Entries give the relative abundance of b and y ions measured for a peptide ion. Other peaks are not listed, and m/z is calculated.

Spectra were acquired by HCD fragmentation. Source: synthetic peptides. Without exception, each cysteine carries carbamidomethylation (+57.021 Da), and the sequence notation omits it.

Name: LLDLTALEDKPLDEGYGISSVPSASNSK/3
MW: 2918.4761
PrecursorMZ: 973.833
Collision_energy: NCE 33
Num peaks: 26
147.113 2 y1
227.175 2 b2
234.145 3 y2
342.202 5 b3
345.674 1 y7^2+
348.188 4 y3
435.220 11 y4
506.257 6 y5
593.289 5 y6
627.371 3 b6
690.342 100 y7
719.395 2 b13^2+
789.410 10 y8
876.442 12 y9
922.470 3 b17^2+
963.474 29 y10
1076.558 5 y11
1133.580 12 y12
1207.620 6 b23^2+
1209.672 3 b11
1296.643 2 y13
1353.664 6 y14
1437.784 2 b13
1482.707 3 y15
1566.826 1 b14
1597.734 2 y16

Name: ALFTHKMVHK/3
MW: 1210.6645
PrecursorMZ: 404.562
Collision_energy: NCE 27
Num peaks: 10
147.113 40 y1
185.128 19 b2
390.221 19 y6^2+
440.745 21 y7^2+
514.279 100 y8^2+
514.281 100 y4
570.303 6 b5
570.821 21 y9^2+
642.376 13 y5
779.435 7 y6

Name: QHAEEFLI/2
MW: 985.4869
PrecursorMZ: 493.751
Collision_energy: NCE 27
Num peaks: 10
132.102 63 y1
245.186 18 y2
266.125 7 b2
298.127 3 b5^2+
337.162 5 b3
371.661 3 b6^2+
466.204 4 b4
595.247 26 b5
742.315 100 b6
855.400 37 b7

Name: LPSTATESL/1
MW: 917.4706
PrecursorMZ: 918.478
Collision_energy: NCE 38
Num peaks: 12
132.102 19 y1
211.144 100 b2
219.134 42 y2
298.176 48 b3
348.177 4 y3
399.224 37 b4
449.224 3 y4
470.261 24 b5
571.309 8 b6
700.351 5 b7
787.383 9 b8
805.394 10 y8

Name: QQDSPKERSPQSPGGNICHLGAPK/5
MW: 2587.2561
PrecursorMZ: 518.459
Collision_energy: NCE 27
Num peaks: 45
147.113 4 y1
244.166 24 y2
257.124 2 b2
299.165 1 y8^3+
311.687 6 y6^2+
315.203 2 y3
337.180 1 y9^3+
352.840 1 b9^3+
356.187 1 y10^3+
372.151 1 b3
372.224 16 y4
385.191 3 b10^3+
391.703 8 y7^2+
407.190 6 b7^2+
407.545 100 y12^3+
427.878 2 b11^3+
436.556 9 y13^3+
448.245 8 y8^2+
456.888 3 b12^3+
459.183 1 b4
485.241 1 b8^2+
485.308 11 y5
489.239 5 b13^3+
505.266 5 y9^2+
508.246 15 b14^3+
527.253 2 b15^3+
533.777 13 y10^2+
562.287 29 y11^2+
565.268 5 b16^3+
577.283 15 b10^2+
592.637 1 y17^3+
610.814 56 y12^2+
622.367 10 y6
635.651 4 y18^3+
641.313 2 b11^2+
654.330 12 y13^2+
678.350 1 y19^3+
684.829 3 b12^2+
710.701 1 y20^3+
739.687 1 b20^3+
758.694 1 b21^3+
782.398 9 y7
790.377 1 b15^2+
847.398 2 b16^2+
1123.568 1 y11

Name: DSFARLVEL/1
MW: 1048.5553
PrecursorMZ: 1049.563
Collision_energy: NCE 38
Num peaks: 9
203.066 14 b2
350.135 84 b3
421.172 53 b4
577.273 78 b5
629.398 16 y5
690.357 19 b6
789.425 25 b7
918.468 28 b8
934.536 100 y8